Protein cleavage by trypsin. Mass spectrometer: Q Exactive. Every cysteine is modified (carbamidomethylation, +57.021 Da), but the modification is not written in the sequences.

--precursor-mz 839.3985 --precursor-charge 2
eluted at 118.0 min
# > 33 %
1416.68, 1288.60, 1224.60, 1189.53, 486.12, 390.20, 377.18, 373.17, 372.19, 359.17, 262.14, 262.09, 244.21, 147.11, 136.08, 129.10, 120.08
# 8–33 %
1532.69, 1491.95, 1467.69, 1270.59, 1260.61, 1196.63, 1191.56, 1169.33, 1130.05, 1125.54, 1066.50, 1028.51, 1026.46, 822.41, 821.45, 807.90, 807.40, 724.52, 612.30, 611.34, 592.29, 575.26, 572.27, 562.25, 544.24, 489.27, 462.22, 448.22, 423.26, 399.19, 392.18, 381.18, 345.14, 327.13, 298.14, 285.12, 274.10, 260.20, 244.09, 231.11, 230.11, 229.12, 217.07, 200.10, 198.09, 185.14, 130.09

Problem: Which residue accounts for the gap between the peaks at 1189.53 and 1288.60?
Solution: The peaks are 99.07 apart, matching valine (V) with residue mass 99.07.

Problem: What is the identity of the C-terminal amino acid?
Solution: Lysine [K].

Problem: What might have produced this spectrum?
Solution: M(+15.99)NPPRPETSYVQDK [99%]

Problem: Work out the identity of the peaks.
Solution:
y_2 262.14
y_1 147.11
y_3-NH3 373.17
b_12 1416.68
y_1-H2O 129.10
b_11 1288.60
y_3-H2O 372.19
b_11-CH4SO 1224.60
immonium Y 136.08
b_2 262.09
y_3 390.20
b_10 1189.53
y_4 489.27
y_1-NH3 130.09
a_11 1260.61
b_5 612.30
b_13-CH4SO 1467.69
b_2-CH4SO 198.09
b_11-H2O 1270.59
b_9 1026.46
y_9 1066.50
parent-CH4SO^2 807.40
y_7-H2O 822.41